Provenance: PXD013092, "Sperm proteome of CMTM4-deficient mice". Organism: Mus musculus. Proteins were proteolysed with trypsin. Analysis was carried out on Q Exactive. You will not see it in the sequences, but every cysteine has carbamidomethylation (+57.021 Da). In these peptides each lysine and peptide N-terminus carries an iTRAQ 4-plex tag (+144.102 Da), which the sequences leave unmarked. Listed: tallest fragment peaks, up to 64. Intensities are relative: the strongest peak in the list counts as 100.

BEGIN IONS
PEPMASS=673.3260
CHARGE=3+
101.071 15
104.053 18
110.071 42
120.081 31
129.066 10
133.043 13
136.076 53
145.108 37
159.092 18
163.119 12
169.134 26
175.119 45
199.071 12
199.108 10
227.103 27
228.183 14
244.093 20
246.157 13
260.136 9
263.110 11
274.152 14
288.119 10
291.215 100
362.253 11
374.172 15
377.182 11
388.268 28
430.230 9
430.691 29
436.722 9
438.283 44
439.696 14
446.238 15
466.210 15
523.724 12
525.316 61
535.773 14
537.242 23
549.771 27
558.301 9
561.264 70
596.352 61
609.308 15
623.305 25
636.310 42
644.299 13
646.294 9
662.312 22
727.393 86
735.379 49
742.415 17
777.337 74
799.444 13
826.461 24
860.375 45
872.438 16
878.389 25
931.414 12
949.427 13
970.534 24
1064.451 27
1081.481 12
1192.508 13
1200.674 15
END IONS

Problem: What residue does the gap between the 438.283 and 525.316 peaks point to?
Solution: The gap is 87.033, which matches serine (S), residue mass 87.032.

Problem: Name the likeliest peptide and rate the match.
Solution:
#1 ETADTDTADQVMASFK - high

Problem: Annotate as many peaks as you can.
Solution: y_1 at 291.215; y_2 at 438.283; y_3 at 525.316; y_4 at 596.352; y_5 at 727.393; y_6 at 826.461; b_1 at 274.152; b_3 at 446.238; b_4 at 561.264; b_5 at 662.312; b_6 at 777.337; b_7 at 878.389; b_8 at 949.427; b_9 at 1064.451; b_10 at 1192.508; b_5-H2O at 644.299; b_7-H2O at 860.375; b_8-H2O at 931.414; a_1 at 246.157; internal DQ at 244.093; internal TAD at 288.119; immonium Q at 101.071; immonium M at 104.053; immonium F at 120.081; intact tag at 145.108

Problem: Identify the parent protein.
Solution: Alpha-actinin-1 (Actn1, Q7TPR4), residues 819 to 834.